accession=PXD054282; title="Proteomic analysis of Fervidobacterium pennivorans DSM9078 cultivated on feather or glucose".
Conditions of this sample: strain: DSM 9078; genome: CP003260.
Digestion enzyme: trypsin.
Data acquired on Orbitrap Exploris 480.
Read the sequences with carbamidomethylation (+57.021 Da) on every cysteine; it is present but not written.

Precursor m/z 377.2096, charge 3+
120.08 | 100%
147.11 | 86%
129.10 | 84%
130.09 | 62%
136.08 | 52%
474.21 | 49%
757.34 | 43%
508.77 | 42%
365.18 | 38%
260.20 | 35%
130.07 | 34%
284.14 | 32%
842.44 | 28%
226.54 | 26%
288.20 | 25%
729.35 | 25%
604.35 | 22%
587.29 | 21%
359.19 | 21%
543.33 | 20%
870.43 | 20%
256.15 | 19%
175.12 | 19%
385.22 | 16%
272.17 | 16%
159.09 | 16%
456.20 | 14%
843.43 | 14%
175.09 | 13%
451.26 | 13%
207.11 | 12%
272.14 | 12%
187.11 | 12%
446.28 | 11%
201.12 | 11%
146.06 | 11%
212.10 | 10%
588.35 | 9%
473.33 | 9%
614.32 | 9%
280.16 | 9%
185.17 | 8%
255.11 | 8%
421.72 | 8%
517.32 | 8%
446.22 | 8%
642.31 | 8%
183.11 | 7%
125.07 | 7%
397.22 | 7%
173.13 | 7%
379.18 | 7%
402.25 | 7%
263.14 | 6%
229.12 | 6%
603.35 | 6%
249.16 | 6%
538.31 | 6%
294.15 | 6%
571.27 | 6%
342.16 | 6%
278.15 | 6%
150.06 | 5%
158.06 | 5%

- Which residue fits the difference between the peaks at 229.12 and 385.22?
  The step is 156.10; arginine (R) has residue mass 156.10 and matches it.

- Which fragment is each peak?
  * 129.10 = y1-H2O
* 130.09 = y1-NH3
* 147.11 = y1
* 159.09 = immonium W
* 201.12 = a2
* 229.12 = b2
* 260.20 = y2
* 272.17 = y4 2+
* 294.15 = b4 2+
* 385.22 = b3
* 397.22 = int(PWL)
* 446.28 = y3
* 451.26 = y6 2+
* 474.21 = int(DRW(+15.99))
* 508.77 = y7 2+
* 543.33 = y4
* 571.27 = int(DRW(+15.99)P)
* 587.29 = b4
* 842.44 = a6
* 870.43 = b6

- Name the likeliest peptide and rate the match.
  {"LDRW(+15.99)PWLK": "90%"}

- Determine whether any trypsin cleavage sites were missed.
  1, after R3.

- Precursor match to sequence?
  By calculation the m/z is 377.2099, which means an error of -0.9 ppm.

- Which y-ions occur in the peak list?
  y1, y2, y3, y4, y6 and y7.